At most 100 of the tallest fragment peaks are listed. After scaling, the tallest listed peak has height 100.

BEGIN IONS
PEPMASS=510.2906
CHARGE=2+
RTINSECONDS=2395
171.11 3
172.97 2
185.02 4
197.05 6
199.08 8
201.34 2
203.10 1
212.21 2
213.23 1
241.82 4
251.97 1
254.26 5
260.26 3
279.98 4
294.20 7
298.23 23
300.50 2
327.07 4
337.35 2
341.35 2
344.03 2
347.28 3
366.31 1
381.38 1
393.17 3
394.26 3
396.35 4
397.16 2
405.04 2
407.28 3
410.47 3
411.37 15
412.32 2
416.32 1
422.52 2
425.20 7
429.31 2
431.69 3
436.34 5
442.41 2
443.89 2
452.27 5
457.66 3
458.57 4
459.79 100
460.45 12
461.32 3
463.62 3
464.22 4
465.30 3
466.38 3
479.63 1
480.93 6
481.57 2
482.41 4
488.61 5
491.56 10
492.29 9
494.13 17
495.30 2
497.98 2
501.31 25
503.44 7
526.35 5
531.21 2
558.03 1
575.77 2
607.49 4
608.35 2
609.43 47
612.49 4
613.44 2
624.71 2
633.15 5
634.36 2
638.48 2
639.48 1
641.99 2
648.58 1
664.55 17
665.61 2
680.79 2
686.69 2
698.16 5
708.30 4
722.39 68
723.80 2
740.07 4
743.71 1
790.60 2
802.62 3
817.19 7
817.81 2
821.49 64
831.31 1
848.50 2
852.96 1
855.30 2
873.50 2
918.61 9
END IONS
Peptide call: TPVLDSIFK 0.99
Chemical formula: C48H78N10O14
Matched intensity: 60%
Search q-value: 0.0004
Protein's organism: Anaerotignum neopropionicum
Matched peaks:
171.11,a2
199.08,b2
294.20,y2
298.23,b3
407.28,y3
411.37,b4 or y7²⁺
459.79,y8²⁺
494.13,y4
495.30,y4 iso1
501.31,precursor-H2O²⁺
526.35,b5
609.43,y5
722.39,y6
821.49,y7
873.50,b8
918.61,y8

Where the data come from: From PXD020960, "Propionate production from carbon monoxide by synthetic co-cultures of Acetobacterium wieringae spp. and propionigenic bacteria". The study's record names Acetobacterium wieringae and Anaerotignum neopropionicum DSM 3847. Sample details: strain: Acetobacterium wieringae strain JM + Anaerotignum neopropionicum DSM 3847; material: cell pellet; treatment: carbon monoxide with 20 mM acetate; medium: basal medium with 1 mM formate, 0.1 g/L yeast extract, 20 mM acetate, CO/N2/CO2 (50:30:20) headspace; time: day 15; extract: SDS lysate, in-gel trypsin digest; fraction: gel slice 2. The digesting enzyme was trypsin. Instrument = LTQ Orbitrap; fragmentation = CID. The fragment scans are low resolution (about ±0.5 m/z).